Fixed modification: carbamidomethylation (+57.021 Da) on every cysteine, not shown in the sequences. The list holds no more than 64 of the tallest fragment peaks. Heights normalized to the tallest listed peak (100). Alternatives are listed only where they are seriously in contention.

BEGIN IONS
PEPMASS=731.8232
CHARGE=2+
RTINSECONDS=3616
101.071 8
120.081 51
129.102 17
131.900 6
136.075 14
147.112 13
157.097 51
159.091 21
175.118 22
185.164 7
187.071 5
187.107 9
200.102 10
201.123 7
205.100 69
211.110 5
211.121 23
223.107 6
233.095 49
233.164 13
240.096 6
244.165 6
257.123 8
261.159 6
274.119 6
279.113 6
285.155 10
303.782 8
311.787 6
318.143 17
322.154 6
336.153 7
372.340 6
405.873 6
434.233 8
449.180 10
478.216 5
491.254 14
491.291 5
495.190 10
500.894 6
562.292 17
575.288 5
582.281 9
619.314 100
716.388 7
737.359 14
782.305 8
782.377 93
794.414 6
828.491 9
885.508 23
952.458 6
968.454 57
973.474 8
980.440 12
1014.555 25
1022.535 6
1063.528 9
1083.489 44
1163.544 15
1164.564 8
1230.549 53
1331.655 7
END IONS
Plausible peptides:
  TMFDWYGAGTSAR (99%)
PTMs: none
Elemental formula: C65H91N17O20S
Calculated mass: 1461.6347 Da
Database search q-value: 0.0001
Observed mass: 1461.632 Da
Fragment ions:
imm. F 120.08
imm. Y 136.08
imm. W 159.09
y1 175.12
a2 205.10
b2 233.10
int(MF) 279.11
y4 434.23
int(FDW) 449.18
y5 491.25
b4 495.19
y6 562.29
y7 619.31
y8 782.38
y9 968.45
y10 1083.49
y11 1230.55

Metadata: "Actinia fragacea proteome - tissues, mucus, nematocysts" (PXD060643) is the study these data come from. Material from Actinia fragacea was analysed. Recorded for this sample: material: nematocysts; extract: SDT buffer protein extract, trypsin digest. Peptides were produced with trypsin as the protease. Mass spectrometer used: Q Exactive HF.